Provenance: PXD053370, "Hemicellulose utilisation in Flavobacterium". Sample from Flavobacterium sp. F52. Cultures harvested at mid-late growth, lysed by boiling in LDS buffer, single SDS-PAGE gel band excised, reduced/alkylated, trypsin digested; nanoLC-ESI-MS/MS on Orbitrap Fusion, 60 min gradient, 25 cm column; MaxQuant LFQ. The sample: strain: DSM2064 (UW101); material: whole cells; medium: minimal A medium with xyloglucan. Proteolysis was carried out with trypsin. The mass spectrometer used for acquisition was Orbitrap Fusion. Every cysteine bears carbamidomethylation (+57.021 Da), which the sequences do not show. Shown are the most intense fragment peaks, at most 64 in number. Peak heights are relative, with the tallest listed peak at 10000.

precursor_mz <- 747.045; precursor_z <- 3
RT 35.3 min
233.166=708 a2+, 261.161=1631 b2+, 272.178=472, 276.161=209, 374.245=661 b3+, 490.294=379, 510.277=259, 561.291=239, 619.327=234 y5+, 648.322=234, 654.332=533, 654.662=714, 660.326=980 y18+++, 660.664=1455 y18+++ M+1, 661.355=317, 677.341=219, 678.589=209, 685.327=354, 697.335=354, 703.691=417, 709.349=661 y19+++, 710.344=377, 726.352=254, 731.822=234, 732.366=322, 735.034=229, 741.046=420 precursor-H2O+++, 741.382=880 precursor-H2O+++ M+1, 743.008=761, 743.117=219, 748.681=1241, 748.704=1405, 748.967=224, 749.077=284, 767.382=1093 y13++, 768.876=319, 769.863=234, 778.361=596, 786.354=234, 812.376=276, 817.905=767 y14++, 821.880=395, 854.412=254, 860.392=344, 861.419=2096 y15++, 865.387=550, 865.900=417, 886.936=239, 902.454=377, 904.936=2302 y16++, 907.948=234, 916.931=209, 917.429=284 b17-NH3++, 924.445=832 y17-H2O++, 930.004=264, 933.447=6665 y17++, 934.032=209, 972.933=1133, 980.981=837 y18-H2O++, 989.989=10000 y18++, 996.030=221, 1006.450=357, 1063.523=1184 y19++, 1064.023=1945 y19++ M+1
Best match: IFLGSSTGNMLVDREETLEK
Match probability: 0.90
Other candidates: n/a
Modified residues: none
Elemental formula: C96H159N25O34S
Calculated monoisotopic mass: 2238.1202 Da
Share of listed intensity explained: 67%
Bonds covered: 8 of 19
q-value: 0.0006